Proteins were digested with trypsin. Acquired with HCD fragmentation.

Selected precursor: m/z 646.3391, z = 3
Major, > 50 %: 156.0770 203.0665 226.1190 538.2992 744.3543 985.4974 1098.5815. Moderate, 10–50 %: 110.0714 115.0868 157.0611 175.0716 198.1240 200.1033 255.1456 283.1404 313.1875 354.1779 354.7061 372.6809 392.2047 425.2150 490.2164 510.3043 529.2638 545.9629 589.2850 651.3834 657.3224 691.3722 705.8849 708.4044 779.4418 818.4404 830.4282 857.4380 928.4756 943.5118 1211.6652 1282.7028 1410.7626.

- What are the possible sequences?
  SDVPQGAAILGAISGAHHVH 0.99

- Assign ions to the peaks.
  [(110.0714, "imm H"), (156.0770, "y1"), (175.0716, "a2"), (198.1240, "internal PQ-CO"), (200.1033, "internal GAA"), (203.0665, "b2"), (226.1190, "internal PQ"), (255.1456, "y2"), (283.1404, "internal PQG"), (313.1875, "internal GAAI"), (354.1779, "internal PQGA"), (372.6809, "y7++"), (392.2047, "y3"), (425.2150, "internal PQGAA"), (529.2638, "y4"), (538.2992, "internal PQGAAI"), (545.9629, "y17+++"), (657.3224, "y6"), (705.8849, "y15++"), (744.3543, "y7"), (818.4404, "y17++"), (857.4380, "y8"), (928.4756, "y9"), (985.4974, "y10"), (1098.5815, "y11"), (1211.6652, "y12"), (1282.7028, "y13"), (1410.7626, "y15")]